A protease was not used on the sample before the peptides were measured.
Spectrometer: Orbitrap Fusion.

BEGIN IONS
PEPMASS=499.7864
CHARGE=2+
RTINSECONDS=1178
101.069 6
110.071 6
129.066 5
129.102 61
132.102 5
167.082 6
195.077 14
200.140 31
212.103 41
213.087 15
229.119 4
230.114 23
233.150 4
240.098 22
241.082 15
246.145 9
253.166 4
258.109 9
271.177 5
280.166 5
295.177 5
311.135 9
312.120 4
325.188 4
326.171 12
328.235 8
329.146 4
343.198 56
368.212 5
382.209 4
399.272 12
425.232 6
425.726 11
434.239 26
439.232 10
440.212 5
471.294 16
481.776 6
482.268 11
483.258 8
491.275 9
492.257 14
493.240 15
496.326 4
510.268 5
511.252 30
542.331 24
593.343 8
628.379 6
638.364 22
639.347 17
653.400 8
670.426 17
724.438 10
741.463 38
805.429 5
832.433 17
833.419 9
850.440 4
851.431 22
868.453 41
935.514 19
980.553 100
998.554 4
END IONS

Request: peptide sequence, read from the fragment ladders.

The precursor at m/z 499.7864 with charge 2+ has a neutral mass of 997.558 Da.

y series, read from the C-terminus, beginning at water plus a proton (19.018):
y1 132.102: +113.084 = L/I
y2 246.145: +114.043 = N
y3 343.198: +97.053 = P
y4 471.294: +128.096 = K
y5 542.331: +71.037 = A
y6 670.426: +128.095 = K
y7 741.463: +71.037 = A
Delta mass, final y ion to intact peptide (MH+): 257.10 = perhaps A + W, or E + Q (order unknown)

Reading the b ions from the N-terminus, with a proton (1.007) as the start:
b2 258.109: +257.102 = perhaps A + W, or E + Q (order unknown)
b3 329.146: +71.037 = A

Result: [257.102 Da]AKAKPNL, incomplete where a mass is shown. L = Leu or Ile.

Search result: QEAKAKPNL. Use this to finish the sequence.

257.102 Da is QE, whose residues add up to 257.101.
The peptide's calculated mass is 997.556 Da.

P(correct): 99%
Labelled peaks: 343.20 (y3), 212.10 (internal-PN), 741.46 (y7), 200.14 (internal-AK), 511.25 (b5-17), 434.24 (b8(2+)), 542.33 (y5), 230.11 (a2), 240.10 (b2-18), 638.36 (b6-18), 639.35 (b6-17), 670.43 (y6), 471.29 (y4), 241.08 (b2-17), 399.27 (internal-AKAK), 326.17 (y3-17), 425.73 (b8-17(2+)), 439.23 (b4-18), 724.44 (y7-17), 258.11 (b2), 311.14 (b3-18), 246.15 (y2), 491.28 (p-17(2+)), 653.40 (y6-17), 328.24 (internal-KAK), 425.23 (b8-18(2+)), 132.10 (y1), 368.21 (b7-18(2+)), 510.27 (b5-18), 271.18 (internal-AKA), 440.21 (b4-17), 329.15 (b3), 312.12 (b3-17), 229.12 (y2-17), 325.19 (y3-18), 850.44 (b8-17)